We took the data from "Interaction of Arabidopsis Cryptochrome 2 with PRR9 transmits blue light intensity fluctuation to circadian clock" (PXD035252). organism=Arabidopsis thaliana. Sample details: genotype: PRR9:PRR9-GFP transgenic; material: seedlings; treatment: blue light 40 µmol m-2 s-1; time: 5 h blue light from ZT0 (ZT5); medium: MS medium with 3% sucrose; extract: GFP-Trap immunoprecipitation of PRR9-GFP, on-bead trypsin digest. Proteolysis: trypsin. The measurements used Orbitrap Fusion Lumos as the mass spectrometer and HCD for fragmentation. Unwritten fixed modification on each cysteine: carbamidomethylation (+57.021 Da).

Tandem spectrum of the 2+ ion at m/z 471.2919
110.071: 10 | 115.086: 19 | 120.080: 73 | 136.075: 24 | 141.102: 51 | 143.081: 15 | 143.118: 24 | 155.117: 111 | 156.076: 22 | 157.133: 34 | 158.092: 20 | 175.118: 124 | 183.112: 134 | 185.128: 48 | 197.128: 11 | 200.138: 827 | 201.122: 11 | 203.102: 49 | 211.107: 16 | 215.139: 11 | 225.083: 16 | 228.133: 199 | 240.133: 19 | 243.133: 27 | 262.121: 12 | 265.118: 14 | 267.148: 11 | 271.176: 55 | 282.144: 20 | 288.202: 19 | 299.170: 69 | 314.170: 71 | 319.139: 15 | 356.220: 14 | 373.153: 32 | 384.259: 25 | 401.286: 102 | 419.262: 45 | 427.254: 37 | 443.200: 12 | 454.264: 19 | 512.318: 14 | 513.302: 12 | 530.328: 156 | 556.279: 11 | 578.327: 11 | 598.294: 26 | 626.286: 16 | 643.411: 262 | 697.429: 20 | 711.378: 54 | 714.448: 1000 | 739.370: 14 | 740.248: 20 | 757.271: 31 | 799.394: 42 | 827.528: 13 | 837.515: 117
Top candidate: NIAIELLR [0.99]
Mods: none
Formula: C42H76N12O12
Monoisotopic mass: 940.5706 Da
Intensity explained: 74%
Bond coverage: 7 of 7
Precursor neutral mass: 940.569 Da
Labelled peaks:
110.071: 10 [?] | 115.086: 19 [?] | 120.080: 73 [?] | 136.075: 24 [?] | 141.102: 51 [?] | 143.081: 15 [?] | 143.118: 24 [?] | 155.117: 111 [?] | 156.076: 22 [?] | 157.133: 34 [IA-28 internal] | 158.092: 20 [y1-17] | 175.118: 124 [y1] | 183.112: 134 [?] | 185.128: 48 [IA internal] | 197.128: 11 [?] | 200.138: 827 [a2] | 201.122: 11 [?] | 203.102: 49 [?] | 211.107: 16 [b2-17] | 215.139: 11 [IE-28 internal] | 225.083: 16 [?] | 228.133: 199 [b2] | 240.133: 19 [?] | 243.133: 27 [IE internal] | 262.121: 12 [?] | 265.118: 14 [?] | 267.148: 11 [?] | 271.176: 55 [a3] | 282.144: 20 [b3-17] | 288.202: 19 [y2] | 299.170: 69 [b3] | 314.170: 71 [AIE internal] | 319.139: 15 [?] | 356.220: 14 [?] | 373.153: 32 [?] | 384.259: 25 [y3-17] | 401.286: 102 [y3] | 419.262: 45 [?] | 427.254: 37 [IAIE internal] | 443.200: 12 [?] | 454.264: 19 [?] | 512.318: 14 [y4-18] | 513.302: 12 [y4-17] | 530.328: 156 [y4] | 556.279: 11 [?] | 578.327: 11 [?] | 598.294: 26 [?] | 626.286: 16 [?] | 643.411: 262 [y5] | 697.429: 20 [?] | 711.378: 54 [?] | 714.448: 1000 [y6] | 739.370: 14 [?] | 740.248: 20 [?] | 757.271: 31 [?] | 799.394: 42 [?] | 827.528: 13 [y7] | 837.515: 117 [?]